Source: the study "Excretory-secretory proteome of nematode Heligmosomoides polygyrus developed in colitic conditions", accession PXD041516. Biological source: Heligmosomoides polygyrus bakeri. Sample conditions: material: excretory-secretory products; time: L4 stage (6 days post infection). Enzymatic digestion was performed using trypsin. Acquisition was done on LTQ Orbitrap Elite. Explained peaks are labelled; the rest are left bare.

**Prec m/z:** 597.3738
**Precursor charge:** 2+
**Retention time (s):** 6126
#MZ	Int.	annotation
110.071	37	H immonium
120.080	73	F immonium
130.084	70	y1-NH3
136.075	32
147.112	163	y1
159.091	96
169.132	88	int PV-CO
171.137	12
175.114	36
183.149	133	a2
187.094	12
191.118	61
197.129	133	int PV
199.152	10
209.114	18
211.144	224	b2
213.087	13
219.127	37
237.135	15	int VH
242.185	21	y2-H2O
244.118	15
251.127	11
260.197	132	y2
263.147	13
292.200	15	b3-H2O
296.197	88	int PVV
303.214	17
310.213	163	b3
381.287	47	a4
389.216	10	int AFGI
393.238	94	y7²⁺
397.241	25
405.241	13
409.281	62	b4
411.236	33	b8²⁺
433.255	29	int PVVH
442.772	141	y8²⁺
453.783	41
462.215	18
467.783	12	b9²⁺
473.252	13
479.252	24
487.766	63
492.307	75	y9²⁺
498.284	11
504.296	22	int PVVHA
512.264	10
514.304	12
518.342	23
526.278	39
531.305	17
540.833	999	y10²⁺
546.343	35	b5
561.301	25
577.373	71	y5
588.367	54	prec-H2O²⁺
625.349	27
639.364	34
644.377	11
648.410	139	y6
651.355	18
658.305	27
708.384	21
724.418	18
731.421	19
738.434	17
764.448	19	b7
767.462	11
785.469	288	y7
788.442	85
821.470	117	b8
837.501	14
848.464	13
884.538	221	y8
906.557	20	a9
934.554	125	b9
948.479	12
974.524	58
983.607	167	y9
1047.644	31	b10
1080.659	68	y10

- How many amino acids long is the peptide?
  Residues: 11.

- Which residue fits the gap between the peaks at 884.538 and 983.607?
  gap=99.069; residue=valine (V); residue mass=99.068

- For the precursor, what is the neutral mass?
  A neutral mass of 1192.733 Da follows from (m/z − 1.00728) × 2.

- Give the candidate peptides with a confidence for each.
  LPVVHAFGILK
Estimated probability: 0.99

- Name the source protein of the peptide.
  fumarate hydratase (HPBE_LOCUS767, A0A183F3M4), residues 60 to 70.

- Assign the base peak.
  m/z 540.833 represents y10²⁺, namely the last 10 residues (PVVHAFGILK), charge 2+.

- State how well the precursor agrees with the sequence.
  From the calculated m/z, 597.3739, an error of -0.1 ppm follows.